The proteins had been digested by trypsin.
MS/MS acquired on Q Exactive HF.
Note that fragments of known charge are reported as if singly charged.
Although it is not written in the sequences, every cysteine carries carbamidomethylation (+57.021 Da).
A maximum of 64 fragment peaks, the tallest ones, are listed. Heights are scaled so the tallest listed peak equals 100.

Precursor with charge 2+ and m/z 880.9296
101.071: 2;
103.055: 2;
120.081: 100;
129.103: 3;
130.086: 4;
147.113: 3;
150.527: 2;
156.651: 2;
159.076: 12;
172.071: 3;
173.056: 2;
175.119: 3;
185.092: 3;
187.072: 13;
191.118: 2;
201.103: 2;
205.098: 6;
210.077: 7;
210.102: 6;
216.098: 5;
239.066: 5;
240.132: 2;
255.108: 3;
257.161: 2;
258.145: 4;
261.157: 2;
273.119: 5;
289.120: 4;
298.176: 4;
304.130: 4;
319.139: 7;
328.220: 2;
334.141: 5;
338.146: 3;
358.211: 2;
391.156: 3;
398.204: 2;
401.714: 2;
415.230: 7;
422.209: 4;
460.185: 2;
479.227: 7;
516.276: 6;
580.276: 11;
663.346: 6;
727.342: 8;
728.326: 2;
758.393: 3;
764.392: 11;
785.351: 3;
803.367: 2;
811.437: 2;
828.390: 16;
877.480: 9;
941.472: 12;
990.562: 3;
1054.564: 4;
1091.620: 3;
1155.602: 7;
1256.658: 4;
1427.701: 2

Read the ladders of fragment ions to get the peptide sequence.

Neutral precursor mass: 1759.845 Da, from m/z 880.9296 at charge 2+.

The y series goes from the C-terminus, and its starting value is water plus a proton (19.018):
y1 147.113: +128.095 = K
y3 422.209: +275.096 = perhaps M(+15.99) + Q (order unknown)
y4 479.227: +57.018 = G
y5 580.276: +101.049 = T
y6 727.342: +147.066 = F
y7 828.390: +101.048 = T
y8 941.472: +113.082 = L/I
y9 1054.564: +113.092 = L/I
y10 1155.602: +101.038 = T
y11 1256.658: +101.056 = T
Step from the final y ion to the whole peptide (MH+): 504.19 = an unresolved gap

b ions in order from the N-terminus, measured from a proton (1.007):
b? 187.072: +186.065 = perhaps W, or A + D, or E + G (order unknown)
b? 334.141: +147.069 = F
b? 391.156: +57.015 = G

From b 391.156, y 1256.658 and the neutral mass: 114.05 = N

Putting the steps together: [186.065]FGNTTLLTFTG[275.096]K. This is not a full sequence. Read L as L or I.

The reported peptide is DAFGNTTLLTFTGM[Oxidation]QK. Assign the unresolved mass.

DA accounts for the 186.065 gap (calc. 186.064).
M[Oxidation]Q accounts for the 275.096 gap (calc. 275.094).
Its calculated mass is 1759.845 Da, and the precursor gives 1759.845.

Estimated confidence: 99%
Annotated peaks: imm Q 101.071, imm F 120.081, y1-H2O 129.103, y1-NH3 130.086, y1 147.113, a2 159.076, internal GN 172.071, b2 187.072, internal FG 205.098, internal NT 216.098, internal GNT-H2O 255.108, y2-H2O 257.161, y2-NH3 258.145, internal GNT 273.119, internal FGN 319.139, internal TLL 328.220, b3 334.141, y3-CH4SO 358.211, b4 391.156, y4-CH4SO 415.230, y3 422.209, y4 479.227, y5-CH4SO 516.276, y5 580.276, y6-CH4SO 663.346, y6 727.342, y7-CH4SO 764.392, b8-NH3 803.367, y7 828.390, y8-CH4SO 877.480, y8 941.472, y9-CH4SO 990.562, y9 1054.564, y10 1155.602, y11 1256.658, y13 1427.701